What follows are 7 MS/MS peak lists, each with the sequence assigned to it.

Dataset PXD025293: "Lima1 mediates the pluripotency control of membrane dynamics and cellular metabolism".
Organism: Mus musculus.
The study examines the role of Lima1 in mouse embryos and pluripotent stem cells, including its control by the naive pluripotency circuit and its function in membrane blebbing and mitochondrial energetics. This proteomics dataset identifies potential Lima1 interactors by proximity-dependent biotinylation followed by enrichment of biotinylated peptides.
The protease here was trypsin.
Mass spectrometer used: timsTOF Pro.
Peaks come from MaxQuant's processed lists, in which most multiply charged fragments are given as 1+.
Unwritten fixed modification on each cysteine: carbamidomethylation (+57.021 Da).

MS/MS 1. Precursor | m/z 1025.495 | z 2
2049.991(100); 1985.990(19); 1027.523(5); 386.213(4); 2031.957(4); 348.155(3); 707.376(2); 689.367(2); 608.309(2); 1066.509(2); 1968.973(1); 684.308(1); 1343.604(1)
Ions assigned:
b3: 348.16
y3: 386.21
b5: 608.31
b6-18: 689.37
b6: 707.38
y9: 1066.51
y11: 1343.60
p: 2049.99
Peptide: M(+15.99)TVLFVYNGPHM(+15.99)LEPNR
Chance of being right: 90%
Calculated monoisotopic mass: 2048.9812 Da
Organism: Mus musculus
Order not shown by the fragments: M1-V3, L4-F5, Y7-N8, G9-E14, P15-R17

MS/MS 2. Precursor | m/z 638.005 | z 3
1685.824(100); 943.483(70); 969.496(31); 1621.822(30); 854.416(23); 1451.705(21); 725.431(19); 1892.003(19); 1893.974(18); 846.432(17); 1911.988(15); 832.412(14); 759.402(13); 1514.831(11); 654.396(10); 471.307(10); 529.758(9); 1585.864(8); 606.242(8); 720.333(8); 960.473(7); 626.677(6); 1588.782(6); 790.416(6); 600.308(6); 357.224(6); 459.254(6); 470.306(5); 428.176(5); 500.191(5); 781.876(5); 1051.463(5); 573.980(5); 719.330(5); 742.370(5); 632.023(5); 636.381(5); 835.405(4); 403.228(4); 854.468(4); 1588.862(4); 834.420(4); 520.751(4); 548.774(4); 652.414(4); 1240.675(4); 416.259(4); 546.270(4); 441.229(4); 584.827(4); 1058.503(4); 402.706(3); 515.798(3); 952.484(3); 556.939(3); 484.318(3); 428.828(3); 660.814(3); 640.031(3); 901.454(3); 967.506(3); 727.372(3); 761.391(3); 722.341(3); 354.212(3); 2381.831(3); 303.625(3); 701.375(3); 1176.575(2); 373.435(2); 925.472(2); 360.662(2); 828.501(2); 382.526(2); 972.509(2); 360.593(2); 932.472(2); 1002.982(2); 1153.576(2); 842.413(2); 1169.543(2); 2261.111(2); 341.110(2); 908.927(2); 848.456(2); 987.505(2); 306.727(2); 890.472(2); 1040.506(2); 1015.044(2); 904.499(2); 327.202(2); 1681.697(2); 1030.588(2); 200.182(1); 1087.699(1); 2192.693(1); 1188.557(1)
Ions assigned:
y3: 416.26
y4-17: 546.27
b10-18^2+: 584.83
y14^3+: 600.31
internal PHM(+15.99)HS: 606.24
internal PHM(+15.99)HSI: 719.33
b6-18: 727.37
y6-64: 790.42
b7: 832.41
y13-18^2+: 834.42
y6: 854.42
y7: 967.51
y10-64: 1240.68
y11: 1451.71
y12: 1588.78
y13-64: 1621.82
y13: 1685.82
p: 1911.99
Peptide: LIPHM(+15.99)HSIIQYM(+15.99)LQR
Chance of being right: 98%
Calculated monoisotopic mass: 1910.9859 Da
Organism: Mus musculus
Order not shown by the fragments: M5-S7, Q10-M12, L13-R15

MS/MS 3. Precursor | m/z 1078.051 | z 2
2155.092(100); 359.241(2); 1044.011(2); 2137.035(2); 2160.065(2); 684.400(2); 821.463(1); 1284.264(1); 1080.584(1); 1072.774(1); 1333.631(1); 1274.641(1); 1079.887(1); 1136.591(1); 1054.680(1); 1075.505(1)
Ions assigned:
y3: 359.24
y6: 684.40
y7: 821.46
y9: 1136.59
p: 2155.09
Peptide: LLEYVYTHWEHPLDALR
Chance of being right: 90%
Calculated monoisotopic mass: 2154.0898 Da
Organism: Mus musculus
Order not shown by the fragments: L1-H8, W9-E10, P12-D14, A15-R17

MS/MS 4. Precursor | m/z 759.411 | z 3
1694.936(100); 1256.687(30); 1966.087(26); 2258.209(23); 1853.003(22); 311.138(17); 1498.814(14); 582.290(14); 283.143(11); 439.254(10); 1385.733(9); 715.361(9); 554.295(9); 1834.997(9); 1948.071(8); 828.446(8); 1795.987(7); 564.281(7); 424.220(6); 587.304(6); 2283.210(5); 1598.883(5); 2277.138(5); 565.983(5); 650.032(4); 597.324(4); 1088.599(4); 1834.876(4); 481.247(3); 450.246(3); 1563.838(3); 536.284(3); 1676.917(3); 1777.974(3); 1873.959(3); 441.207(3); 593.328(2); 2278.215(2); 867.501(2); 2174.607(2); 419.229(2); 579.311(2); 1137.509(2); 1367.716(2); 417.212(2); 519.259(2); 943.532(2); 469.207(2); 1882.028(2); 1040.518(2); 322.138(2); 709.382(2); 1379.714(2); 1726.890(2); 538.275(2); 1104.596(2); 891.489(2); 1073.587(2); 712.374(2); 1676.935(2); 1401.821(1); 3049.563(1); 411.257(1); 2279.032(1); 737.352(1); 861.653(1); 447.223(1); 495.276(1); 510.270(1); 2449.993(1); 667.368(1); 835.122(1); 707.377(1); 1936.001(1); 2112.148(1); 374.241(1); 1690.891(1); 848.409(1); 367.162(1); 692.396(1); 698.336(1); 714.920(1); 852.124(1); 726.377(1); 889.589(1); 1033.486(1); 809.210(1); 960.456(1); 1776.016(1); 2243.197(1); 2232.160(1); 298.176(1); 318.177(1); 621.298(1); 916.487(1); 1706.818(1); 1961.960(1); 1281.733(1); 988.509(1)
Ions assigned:
a2: 283.14
internal TPV: 298.18
b2: 311.14
internal FII: 374.24
internal TPVL: 411.26
internal FLGT: 419.23
b3: 424.22
internal PVLE: 439.25
y4: 450.25
b4: 481.25
y9-17^2+: 536.28
a5: 554.30
b5-18: 564.28
b5: 582.29
y5: 587.30
y6-17: 698.34
y6: 715.36
y7: 828.45
b8: 891.49
y9: 1088.60
y11: 1256.69
y12-18: 1367.72
y12: 1385.73
y13: 1498.81
y15-18: 1676.94
y15: 1694.94
y16-18: 1777.97
y16: 1795.99
y17-18: 1835.00
y17: 1853.00
y18-18: 1948.07
y18: 1966.09
Peptide: YFLGTPVLEPAFIIQHFAGR
Chance of being right: 99%
Calculated monoisotopic mass: 2275.2154 Da
Organism: Mus musculus
Order not shown by the fragments: Y1-F2, P6-V7, P10-A11, F12-I13, F17-R20

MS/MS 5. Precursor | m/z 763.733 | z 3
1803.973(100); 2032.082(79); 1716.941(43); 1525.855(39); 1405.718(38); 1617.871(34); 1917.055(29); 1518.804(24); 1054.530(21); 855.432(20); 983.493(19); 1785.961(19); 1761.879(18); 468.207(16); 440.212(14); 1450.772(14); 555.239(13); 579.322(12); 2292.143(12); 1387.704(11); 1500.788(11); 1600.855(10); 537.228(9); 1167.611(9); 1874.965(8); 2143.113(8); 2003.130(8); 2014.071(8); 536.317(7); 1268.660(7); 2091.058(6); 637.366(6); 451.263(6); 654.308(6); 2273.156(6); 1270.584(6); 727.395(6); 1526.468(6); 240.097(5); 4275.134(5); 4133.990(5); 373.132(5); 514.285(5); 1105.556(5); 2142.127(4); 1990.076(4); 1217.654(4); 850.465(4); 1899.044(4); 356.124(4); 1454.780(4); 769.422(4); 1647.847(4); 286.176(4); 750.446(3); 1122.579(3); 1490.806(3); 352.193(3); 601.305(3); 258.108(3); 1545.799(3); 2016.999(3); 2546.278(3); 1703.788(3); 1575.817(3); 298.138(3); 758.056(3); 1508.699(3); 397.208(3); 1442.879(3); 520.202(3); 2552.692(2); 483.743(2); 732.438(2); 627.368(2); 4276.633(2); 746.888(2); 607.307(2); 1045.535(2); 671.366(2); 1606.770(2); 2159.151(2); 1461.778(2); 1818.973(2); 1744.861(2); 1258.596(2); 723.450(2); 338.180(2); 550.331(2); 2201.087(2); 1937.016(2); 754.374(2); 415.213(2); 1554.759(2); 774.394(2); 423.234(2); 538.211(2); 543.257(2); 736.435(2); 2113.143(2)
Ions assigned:
b2-18: 240.10
b2: 258.11
internal SVV: 286.18
y2: 338.18
b3: 373.13
internal HTLA: 423.23
y3: 451.26
b4-18: 468.21
b5-18: 555.24
y4: 579.32
b6-18: 654.31
p-17^3+: 758.06
y14-17^2+: 850.47
y6: 855.43
y7: 983.49
y8: 1054.53
b10-17: 1105.56
b10: 1122.58
y9: 1167.61
b11-18: 1217.65
y10: 1268.66
y11-18: 1387.70
y11: 1405.72
y12-18: 1500.79
y12: 1518.80
b14-18: 1545.80
y13-17: 1600.86
y13: 1617.87
y14: 1716.94
y15-18: 1785.96
y15: 1803.97
y16-18: 1899.04
y16: 1917.06
y17-18: 2014.07
y17: 2032.08
y18-18: 2142.13
y18-17: 2143.11
Peptide: EQDLSVVIHTLAQEFQIYR
Chance of being right: 99%
Calculated monoisotopic mass: 2288.1801 Da
Organism: Mus musculus
Order not shown by the fragments: E1-Q2, E14-F15, Y18-R19

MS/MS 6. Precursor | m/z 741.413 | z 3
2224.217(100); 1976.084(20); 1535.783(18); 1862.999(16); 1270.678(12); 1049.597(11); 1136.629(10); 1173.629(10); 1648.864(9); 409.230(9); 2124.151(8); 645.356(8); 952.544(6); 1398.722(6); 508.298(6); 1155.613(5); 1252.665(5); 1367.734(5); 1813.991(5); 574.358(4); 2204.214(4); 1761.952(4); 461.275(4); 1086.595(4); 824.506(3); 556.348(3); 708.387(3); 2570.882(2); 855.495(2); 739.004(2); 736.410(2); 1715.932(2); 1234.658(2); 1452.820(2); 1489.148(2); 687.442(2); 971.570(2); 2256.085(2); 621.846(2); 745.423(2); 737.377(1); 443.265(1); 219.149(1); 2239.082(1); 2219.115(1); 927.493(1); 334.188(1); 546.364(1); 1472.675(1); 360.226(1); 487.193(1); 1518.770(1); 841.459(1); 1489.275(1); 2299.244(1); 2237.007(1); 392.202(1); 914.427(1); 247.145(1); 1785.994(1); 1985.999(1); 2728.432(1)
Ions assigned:
a2: 219.15
b2: 247.15
internal PHV: 334.19
b3: 360.23
y3-17: 392.20
y3: 409.23
b4-18: 443.27
b4: 461.28
internal HFDS: 487.19
y4: 508.30
a5: 546.36
b5-18: 556.35
b5: 574.36
y5: 645.36
b6: 687.44
y18^3+: 708.39
b7: 824.51
y7: 855.50
y8: 952.54
b8: 971.57
y9: 1049.60
b9: 1086.60
y10: 1136.63
b10-18: 1155.61
b10: 1173.63
b11-18: 1252.67
b11: 1270.68
b12: 1367.73
y12: 1398.72
y13: 1535.78
y14: 1648.86
y15: 1761.95
a16: 1785.99
b16: 1813.99
y16: 1863.00
y17: 1976.08
Peptide: VFLTLLHFDSPPIPHVPHR
Chance of being right: 99%
Calculated monoisotopic mass: 2221.2160 Da
Organism: Mus musculus
Order not shown by the fragments: I13-P14, P17-R19

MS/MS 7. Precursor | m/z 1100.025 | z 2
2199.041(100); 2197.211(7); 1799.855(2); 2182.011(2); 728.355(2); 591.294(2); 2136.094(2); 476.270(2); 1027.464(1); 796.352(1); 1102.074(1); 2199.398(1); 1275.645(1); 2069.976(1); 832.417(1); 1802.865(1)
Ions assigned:
y4: 476.27
y5: 591.29
y6: 728.36
b6: 796.35
y14: 1799.86
p: 2199.04
Peptide: WNVHCVTLQWFHDSIEK
Chance of being right: 90%
Calculated monoisotopic mass: 2198.0367 Da
Organism: Mus musculus
Order not shown by the fragments: W1-V3, H4-V6, T7-F11, S14-K17